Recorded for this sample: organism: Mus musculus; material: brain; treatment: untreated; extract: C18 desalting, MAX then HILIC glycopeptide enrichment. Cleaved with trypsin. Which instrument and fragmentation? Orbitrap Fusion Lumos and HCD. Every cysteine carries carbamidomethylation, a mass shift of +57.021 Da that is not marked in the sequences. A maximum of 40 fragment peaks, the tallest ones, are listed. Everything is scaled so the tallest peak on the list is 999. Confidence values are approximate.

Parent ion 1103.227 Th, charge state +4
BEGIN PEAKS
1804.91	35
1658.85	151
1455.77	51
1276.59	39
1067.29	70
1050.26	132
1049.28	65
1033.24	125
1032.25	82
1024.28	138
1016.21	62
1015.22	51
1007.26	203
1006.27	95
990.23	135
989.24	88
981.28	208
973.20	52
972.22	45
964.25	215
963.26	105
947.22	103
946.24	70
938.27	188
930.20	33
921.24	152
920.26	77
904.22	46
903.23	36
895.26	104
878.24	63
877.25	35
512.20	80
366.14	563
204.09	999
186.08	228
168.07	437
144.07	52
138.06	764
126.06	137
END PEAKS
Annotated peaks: no assignments
Possible sequences: no peptide assigned